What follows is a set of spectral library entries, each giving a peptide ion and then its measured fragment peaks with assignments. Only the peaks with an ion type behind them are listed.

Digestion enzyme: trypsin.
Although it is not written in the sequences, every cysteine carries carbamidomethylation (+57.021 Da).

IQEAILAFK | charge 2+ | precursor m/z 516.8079
101.071 (int. 2) <immonium Q>
102.055 (int. 2) <immonium E>
120.081 (int. 46) <immonium F>
129.102 (int. 31) <y1-H2O>
130.086 (int. 15) <y1-NH3>
147.113 (int. 39) <y1>
157.133 (int. 6) <internal AI-CO>
183.076 (int. 2) <internal EA-H2O>
185.128 (int. 15) <internal AI>
199.180 (int. 6) <internal IL-CO>
201.087 (int. 14) <internal EA>
214.154 (int. 8) <a2>
219.112 (int. 3) <internal AF>
225.123 (int. 32) <b2-NH3>
227.175 (int. 6) <internal IL>
230.113 (int. 2) <internal QE-CO>
240.097 (int. 2) <internal QE-H2O>
242.149 (int. 50) <b2>
258.108 (int. 10) <internal QE>
276.170 (int. 6) <y2-H2O>
294.181 (int. 55) <y2>
296.160 (int. 6) <internal EAI-H2O>
298.212 (int. 17) <internal AIL>
314.170 (int. 27) <internal EAI>
329.145 (int. 9) <internal QEA>
365.217 (int. 61) <y3>
369.248 (int. 11) <internal AILA>
371.192 (int. 9) <b3>
424.217 (int. 3) <b4-H2O>
425.202 (int. 23) <b4-NH3>
427.255 (int. 16) <internal EAIL>
442.226 (int. 11) <b4>
451.259 (int. 55) <y8-H2O++>
478.301 (int. 60) <y4>
537.301 (int. 2) <b5-H2O>
538.286 (int. 17) <b5-NH3>
591.385 (int. 23) <y5>
662.422 (int. 37) <y6>
773.456 (int. 14) <y7-H2O>
791.464 (int. 100) <y7>
902.496 (int. 45) <y8-NH3>
919.523 (int. 29) <y8>
ID confidence: 0.99

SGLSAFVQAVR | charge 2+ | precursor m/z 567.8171
120.081 (int. 56) <immonium F>
145.061 (int. 8) <b2>
159.076 (int. 13) <internal SA>
171.112 (int. 9) <internal GL>
173.128 (int. 10) <internal LS-CO>
175.118 (int. 43) <y1>
201.123 (int. 9) <internal LS>
228.134 (int. 12) <internal VQ>
258.144 (int. 9) <b3>
274.186 (int. 10) <y2>
345.224 (int. 11) <y3>
473.281 (int. 25) <y4>
572.351 (int. 52) <y5>
719.418 (int. 100) <y6>
790.454 (int. 56) <y7>
877.486 (int. 95) <y8>
ID confidence: 0.99

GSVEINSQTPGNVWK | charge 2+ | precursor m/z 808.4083
129.102 (int. 4) <y1-H2O>
130.086 (int. 4) <y1-NH3>
145.061 (int. 6) <b2>
147.113 (int. 8) <y1>
159.092 (int. 6) <immonium W>
201.123 (int. 14) <internal VE-CO>
228.135 (int. 2) <internal IN>
229.118 (int. 21) <internal VE>
269.124 (int. 7) <internal PGN>
316.148 (int. 7) <internal SVE>
316.167 (int. 2) <y2-NH3>
333.192 (int. 29) <y2>
345.177 (int. 2) <a4>
355.161 (int. 19) <b4-H2O>
368.192 (int. 14) <internal PGNV>
373.172 (int. 62) <b4>
431.189 (int. 5) <internal NSQT>
432.261 (int. 8) <y3>
458.260 (int. 14) <a5>
468.244 (int. 9) <b5-H2O>
486.255 (int. 11) <b5>
546.303 (int. 6) <y4>
554.272 (int. 6) <internal PGNVW>
583.272 (int. 2) <b6-NH3>
600.299 (int. 1) <b6>
603.324 (int. 6) <y5>
670.303 (int. 2) <b7-NH3>
683.354 (int. 5) <y6-NH3>
700.377 (int. 100) <y6>
783.413 (int. 2) <y7-H2O>
784.395 (int. 2) <y7-NH3>
797.380 (int. 2) <b8-H2O>
801.424 (int. 38) <y7>
911.470 (int. 2) <y8-H2O>
912.459 (int. 10) <y8-NH3>
916.436 (int. 1) <b9>
929.484 (int. 7) <y8>
998.498 (int. 2) <y9-H2O>
999.488 (int. 2) <y9-NH3>
1016.515 (int. 34) <y9>
1112.545 (int. 6) <y10-H2O>
1113.533 (int. 14) <y10-NH3>
1130.558 (int. 57) <y10>
1243.644 (int. 12) <y11>
ID confidence: 0.99